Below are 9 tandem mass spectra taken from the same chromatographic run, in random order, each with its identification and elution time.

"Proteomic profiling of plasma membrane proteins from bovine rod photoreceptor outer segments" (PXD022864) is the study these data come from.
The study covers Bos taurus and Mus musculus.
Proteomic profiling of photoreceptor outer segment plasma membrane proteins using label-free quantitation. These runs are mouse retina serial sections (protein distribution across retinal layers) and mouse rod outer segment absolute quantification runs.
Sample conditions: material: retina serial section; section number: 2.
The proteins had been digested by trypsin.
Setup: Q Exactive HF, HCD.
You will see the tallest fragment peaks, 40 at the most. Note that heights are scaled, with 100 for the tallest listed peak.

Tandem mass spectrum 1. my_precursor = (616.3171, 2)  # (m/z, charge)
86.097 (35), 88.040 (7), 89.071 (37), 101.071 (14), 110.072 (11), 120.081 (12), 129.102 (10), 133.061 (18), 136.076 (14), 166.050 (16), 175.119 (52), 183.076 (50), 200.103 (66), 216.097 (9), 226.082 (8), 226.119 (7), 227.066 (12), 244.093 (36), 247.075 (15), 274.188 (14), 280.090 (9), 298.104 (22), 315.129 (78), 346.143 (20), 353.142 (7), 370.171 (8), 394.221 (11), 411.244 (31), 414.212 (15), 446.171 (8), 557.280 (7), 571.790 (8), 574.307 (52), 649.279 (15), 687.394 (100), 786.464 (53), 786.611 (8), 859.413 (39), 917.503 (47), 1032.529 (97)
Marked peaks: 175.12 (y1 +R), 274.19 (y2 +V), 411.24 (y3 +H), 574.31 (y4 +Y), 687.39 (y5 +L), 786.46 (y6 +V), 917.50 (y7 +M), 1032.53 (y8 +D), 200.10 (b2 +AQ), 315.13 (b3 +D), 446.17 (b4 +M), 394.22 (y3-NH3), 557.28 (y4-NH3), 571.79 (y9-H2O²⁺), 183.08 (b2-NH3), 298.10 (b3-NH3), 216.10 (QD-CO internal), 244.09 (QD internal), 247.08 (DM internal), 346.14 (DMV internal), 414.21 (LYH internal), 86.10 (imm. L/I), 88.04 (imm. D), 101.07 (imm. Q), 110.07 (imm. H), 136.08 (imm. Y)
Best match: AQDMVLYHVR (confidence 99%)
Retention time: 67.1 min

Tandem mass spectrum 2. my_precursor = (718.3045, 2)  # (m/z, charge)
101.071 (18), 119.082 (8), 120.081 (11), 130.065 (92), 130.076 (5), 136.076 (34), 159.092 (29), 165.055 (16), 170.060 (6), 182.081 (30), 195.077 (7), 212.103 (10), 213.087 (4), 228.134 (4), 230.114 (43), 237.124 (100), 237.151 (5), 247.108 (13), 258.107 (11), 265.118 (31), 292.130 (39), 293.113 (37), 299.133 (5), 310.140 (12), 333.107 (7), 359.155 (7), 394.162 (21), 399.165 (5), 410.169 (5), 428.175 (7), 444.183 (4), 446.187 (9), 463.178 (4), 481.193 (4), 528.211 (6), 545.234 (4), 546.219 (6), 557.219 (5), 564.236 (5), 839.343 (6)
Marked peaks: 182.08 (y1 +Y), 310.14 (y2 +Q), 265.12 (b2 +TY), 394.16 (b3 +E), 481.19 (b4 +S), 839.34 (b7 +TQE), 292.13 (y2-H2O), 293.11 (y2-NH3), 247.11 (b2-H2O), 463.18 (b4-H2O), 564.24 (b5-H2O), 237.12 (a2), 212.10 (TQ-H2O internal), 230.11 (TQ internal), 258.11 (QE internal), 359.16 (TQE internal), 446.19 (ESTQ internal), 545.23 (TQEW internal), 101.07 (imm. Q), 136.08 (imm. Y), 159.09 (imm. W)
Best match: TYESTQEWTQY (confidence 99%)
Retention time: 58.4 min

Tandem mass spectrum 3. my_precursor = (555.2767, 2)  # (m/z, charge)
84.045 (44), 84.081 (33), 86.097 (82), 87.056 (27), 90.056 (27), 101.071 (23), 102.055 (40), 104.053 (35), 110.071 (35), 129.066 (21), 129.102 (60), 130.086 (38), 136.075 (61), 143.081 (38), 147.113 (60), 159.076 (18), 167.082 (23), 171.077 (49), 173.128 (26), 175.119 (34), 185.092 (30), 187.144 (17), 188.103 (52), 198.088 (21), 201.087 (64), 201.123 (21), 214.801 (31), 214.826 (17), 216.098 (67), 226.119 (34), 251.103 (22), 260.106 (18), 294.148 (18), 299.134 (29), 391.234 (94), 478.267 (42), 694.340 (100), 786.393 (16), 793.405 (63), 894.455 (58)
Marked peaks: 147.11 (y1 +K), 391.23 (y3 +PF), 478.27 (y4 +S), 694.34 (y6 +SE), 793.41 (y7 +V), 894.46 (y8 +T), 216.10 (b2 +NT), 129.10 (y1-H2O), 130.09 (y1-NH3), 198.09 (b2-H2O), 299.13 (b3-H2O), 87.06 (a1), 188.10 (a2), 167.08 (SP-H2O internal), 173.13 (TV-CO internal), 185.09 (SP internal), 201.12 (TV internal), 84.05 (imm. E-H2O), 84.08 (imm. K-NH3), 102.06 (imm. E)
Best match: NTTVSESPFK (confidence 99%)
Retention time: 40.5 min

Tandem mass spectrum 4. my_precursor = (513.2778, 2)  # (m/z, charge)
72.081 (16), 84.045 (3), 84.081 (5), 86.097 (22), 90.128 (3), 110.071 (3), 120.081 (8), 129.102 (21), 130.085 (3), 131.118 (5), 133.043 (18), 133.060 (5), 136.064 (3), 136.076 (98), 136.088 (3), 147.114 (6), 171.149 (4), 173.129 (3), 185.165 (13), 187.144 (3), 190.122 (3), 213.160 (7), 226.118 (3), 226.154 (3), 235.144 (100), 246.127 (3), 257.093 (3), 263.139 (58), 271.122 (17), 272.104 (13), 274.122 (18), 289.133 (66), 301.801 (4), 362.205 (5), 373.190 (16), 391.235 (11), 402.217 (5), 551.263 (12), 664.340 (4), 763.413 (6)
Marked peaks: 391.24 (y3 +KPF), 551.26 (y4 +C[Carbamidomethyl]), 664.34 (y5 +I), 263.14 (b2 +YV), 362.21 (b3 +V), 763.41 (b6 +IC[Carbamidomethyl]K), 235.14 (a2), 185.17 (VI-CO internal), 213.16 (VI internal), 226.15 (KP internal), 246.13 (IC[Carbamidomethyl]-CO internal), 274.12 (IC[Carbamidomethyl] internal), 289.13 (C[Carbamidomethyl]K internal), 373.19 (VIC[Carbamidomethyl] internal), 402.22 (IC[Carbamidomethyl]K internal), 72.08 (imm. V), 84.08 (imm. K-NH3), 86.10 (imm. L/I), 120.08 (imm. F), 133.04 (imm. C(cam)), 136.08 (imm. Y)
Best match: YVVIC[Carbamidomethyl]KPF (confidence 98%)
Retention time: 64.2 min

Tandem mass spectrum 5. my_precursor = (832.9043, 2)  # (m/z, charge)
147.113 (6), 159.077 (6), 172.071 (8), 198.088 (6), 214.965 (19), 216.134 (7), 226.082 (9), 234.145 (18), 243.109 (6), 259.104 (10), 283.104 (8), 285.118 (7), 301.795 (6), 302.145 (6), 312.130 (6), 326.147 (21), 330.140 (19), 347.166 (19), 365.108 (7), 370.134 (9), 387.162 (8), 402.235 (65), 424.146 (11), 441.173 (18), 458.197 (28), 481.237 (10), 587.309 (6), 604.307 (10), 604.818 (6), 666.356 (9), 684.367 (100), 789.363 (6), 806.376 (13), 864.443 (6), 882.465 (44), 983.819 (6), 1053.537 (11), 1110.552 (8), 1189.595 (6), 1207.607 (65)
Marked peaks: 147.11 (y1 +K), 234.15 (y2 +S), 402.24 (y4 +PA), 587.31 (y7 +GGA), 684.37 (y8 +P), 882.47 (y10 +PT), 1053.54 (y12 +GN), 1110.55 (y13 +G), 1207.61 (y14 +P), 604.31 (y14²⁺), 159.08 (b2 +AS), 330.14 (b4 +GN), 458.20 (b5 +Q), 216.13 (y2-H2O), 666.36 (y8-H2O), 1189.60 (y14-H2O), 198.09 (b3-H2O), 312.13 (b4-H2O), 441.17 (b5-NH3), 302.15 (a4), 172.07 (GN internal), 243.11 (NQ internal), 259.10 (SGN internal), 326.15 (PGGN internal), 387.16 (SGNQ internal), 481.24 (PTPGGA internal)
Best match: ASGNQPGGNPTPGGAPASK (confidence 99%)
Retention time: 24.3 min

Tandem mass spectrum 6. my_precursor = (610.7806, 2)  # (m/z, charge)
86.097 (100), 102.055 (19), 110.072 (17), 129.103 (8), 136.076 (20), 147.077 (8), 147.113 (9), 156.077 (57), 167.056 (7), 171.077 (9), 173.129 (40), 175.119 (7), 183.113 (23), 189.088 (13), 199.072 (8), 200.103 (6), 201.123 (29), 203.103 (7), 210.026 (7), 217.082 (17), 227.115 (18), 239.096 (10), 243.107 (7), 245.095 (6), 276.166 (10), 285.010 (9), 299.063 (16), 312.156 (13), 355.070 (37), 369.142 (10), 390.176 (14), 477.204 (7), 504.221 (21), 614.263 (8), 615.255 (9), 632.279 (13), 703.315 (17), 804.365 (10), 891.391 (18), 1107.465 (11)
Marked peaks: 156.08 (y1 +H), 227.12 (y2 +A), 390.18 (y3 +Y), 504.22 (y4 +N), 632.28 (y5 +Q), 703.32 (y6 +A), 804.37 (y7 +T), 891.39 (y8 +S), 1107.47 (y10 +SE), 201.12 (b2 +IS), 615.26 (y5-NH3), 183.11 (b2-H2O), 312.16 (b3-H2O), 173.13 (a2), 171.08 (ST-H2O internal), 189.09 (ST internal), 199.07 (SE-H2O internal), 200.10 (AQ internal), 217.08 (SE internal), 243.11 (QN internal), 86.10 (imm. L/I), 102.06 (imm. E), 110.07 (imm. H), 136.08 (imm. Y)
Best match: ISESTAQNYAH (confidence 99%)
Retention time: 30.4 min

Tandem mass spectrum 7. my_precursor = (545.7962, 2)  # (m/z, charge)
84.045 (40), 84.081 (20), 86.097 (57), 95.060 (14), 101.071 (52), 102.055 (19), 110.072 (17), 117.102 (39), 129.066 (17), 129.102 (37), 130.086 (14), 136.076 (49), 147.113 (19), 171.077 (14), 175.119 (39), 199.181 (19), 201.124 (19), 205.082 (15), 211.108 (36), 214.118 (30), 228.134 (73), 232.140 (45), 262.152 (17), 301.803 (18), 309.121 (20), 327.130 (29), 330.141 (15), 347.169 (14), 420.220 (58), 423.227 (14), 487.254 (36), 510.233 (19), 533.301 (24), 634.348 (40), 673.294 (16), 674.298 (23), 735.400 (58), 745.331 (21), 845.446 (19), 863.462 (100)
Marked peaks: 175.12 (y1 +R), 262.15 (y2 +S), 420.22 (y4 +SA), 533.30 (y5 +I), 634.35 (y6 +T), 735.40 (y7 +T), 863.46 (y8 +Q), 228.13 (b2 +VQ), 845.45 (y8-H2O), 423.23 (y8-H2O²⁺), 487.25 (y9-H2O²⁺), 211.11 (b2-NH3), 201.12 (IS internal), 84.05 (imm. Q-NH3), 86.10 (imm. L/I), 101.07 (imm. Q)
Best match: VQQTTISASR (confidence 99%)
Retention time: 25.3 min

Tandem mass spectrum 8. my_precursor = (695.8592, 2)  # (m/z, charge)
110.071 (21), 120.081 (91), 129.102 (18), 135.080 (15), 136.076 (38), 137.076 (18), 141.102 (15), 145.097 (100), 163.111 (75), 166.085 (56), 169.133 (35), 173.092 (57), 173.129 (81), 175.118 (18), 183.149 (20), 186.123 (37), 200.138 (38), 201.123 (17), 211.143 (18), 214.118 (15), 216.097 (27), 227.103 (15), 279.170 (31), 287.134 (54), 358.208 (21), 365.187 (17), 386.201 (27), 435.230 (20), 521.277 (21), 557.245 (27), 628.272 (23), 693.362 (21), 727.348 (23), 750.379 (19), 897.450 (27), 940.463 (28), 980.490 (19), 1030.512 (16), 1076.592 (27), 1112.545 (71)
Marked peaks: 166.09 (y1 +F), 279.17 (y2 +L), 173.09 (b2 +TA), 287.13 (b3 +N), 386.20 (b4 +V), 693.36 (b7 +VAH), 750.38 (b8 +G), 897.45 (b9 +F), 1112.55 (b11 +TN), 980.49 (b10-H2O), 145.10 (a2), 358.21 (a4), 186.12 (NV-CO internal), 214.12 (NV internal), 216.10 (TN internal), 110.07 (imm. H), 120.08 (imm. F)
Best match: TANVVAHGFTNLF (confidence 99%)
Retention time: 81.0 min

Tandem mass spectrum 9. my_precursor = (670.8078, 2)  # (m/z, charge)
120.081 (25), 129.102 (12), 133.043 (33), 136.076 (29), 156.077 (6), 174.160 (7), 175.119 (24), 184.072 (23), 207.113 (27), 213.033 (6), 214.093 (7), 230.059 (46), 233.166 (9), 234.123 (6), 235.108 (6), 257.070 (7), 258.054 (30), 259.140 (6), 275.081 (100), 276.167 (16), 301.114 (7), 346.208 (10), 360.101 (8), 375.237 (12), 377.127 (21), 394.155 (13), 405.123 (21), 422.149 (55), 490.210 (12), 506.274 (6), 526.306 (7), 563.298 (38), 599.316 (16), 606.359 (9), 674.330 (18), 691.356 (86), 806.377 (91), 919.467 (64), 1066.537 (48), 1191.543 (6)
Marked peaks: 175.12 (y1 +R), 276.17 (y2 +T), 375.24 (y3 +V), 506.27 (y4 +M), 563.30 (y5 +G), 691.36 (y6 +Q), 806.38 (y7 +D), 919.47 (y8 +L), 1066.54 (y9 +F), 275.08 (b2 +C[Carbamidomethyl]N), 422.15 (b3 +F), 259.14 (y2-NH3), 674.33 (y6-NH3), 257.07 (b2-H2O), 258.05 (b2-NH3), 405.12 (b3-NH3), 133.04 (a1), 394.16 (a3), 301.11 (DQG internal), 120.08 (imm. F)
Best match: C[Carbamidomethyl]NFLDQGMVTR (confidence 99%)
Retention time: 59.1 min